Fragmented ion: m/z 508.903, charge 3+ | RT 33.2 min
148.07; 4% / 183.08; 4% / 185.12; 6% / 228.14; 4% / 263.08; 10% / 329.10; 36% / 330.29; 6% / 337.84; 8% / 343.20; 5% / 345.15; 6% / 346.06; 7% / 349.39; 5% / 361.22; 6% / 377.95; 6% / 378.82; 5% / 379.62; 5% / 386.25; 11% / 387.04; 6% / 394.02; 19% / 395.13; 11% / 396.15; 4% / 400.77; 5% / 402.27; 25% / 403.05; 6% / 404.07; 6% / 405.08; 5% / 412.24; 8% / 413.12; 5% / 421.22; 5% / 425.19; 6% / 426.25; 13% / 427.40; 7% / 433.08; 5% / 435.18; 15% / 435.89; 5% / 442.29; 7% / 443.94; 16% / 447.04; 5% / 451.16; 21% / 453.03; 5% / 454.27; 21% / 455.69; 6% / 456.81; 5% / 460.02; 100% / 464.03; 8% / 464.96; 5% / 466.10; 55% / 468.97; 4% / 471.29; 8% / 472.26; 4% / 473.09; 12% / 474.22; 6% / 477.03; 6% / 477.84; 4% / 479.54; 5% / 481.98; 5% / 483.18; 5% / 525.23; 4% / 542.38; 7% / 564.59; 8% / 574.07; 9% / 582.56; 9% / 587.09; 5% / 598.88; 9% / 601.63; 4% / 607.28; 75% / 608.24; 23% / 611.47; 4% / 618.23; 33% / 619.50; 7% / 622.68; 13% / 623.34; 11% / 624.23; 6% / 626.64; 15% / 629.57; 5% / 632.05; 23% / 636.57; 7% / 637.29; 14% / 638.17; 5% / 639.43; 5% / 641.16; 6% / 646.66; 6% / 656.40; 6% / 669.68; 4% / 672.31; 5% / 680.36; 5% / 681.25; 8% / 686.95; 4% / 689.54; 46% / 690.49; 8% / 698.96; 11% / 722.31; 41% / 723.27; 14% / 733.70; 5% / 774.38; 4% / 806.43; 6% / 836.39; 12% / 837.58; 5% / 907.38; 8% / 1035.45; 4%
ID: RGDYDDNAKKVDE
Confidence: confident, 99%
Modified residues: none
Formula: C62H97N19O26
Theoretical neutral mass: 1523.6852 Da
Bond coverage: 9 of 12
Organism: Schizosaccharomyces pombe
Measured neutral mass: 1523.687 Da
What each peak is: 148.07 is y1+ | 263.08 is y2+ | 329.10 is b3+ | 402.27 is y7++ | 454.27 is b8++ | 460.02 is y8++ | 582.56 is b10++ | 598.88 is y10++ | 607.28 is b5+ | 608.24 is b5+ iso1 | 618.23 is y5+ | 632.05 is b11++ | 689.54 is b12++ or y6+ | 722.31 is b6+ | 723.27 is b6+ iso1 | 836.39 is b7+ | 837.58 is b7+ iso1 | 907.38 is b8+ | 1035.45 is b9+

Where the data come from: Source species: Schizosaccharomyces pombe OY26. Cleaved with Glu-C. Tandem mass spectra were obtained on LTQ Orbitrap Elite by means of CID fragmentation. The fragment scans are low resolution (about ±0.5 m/z).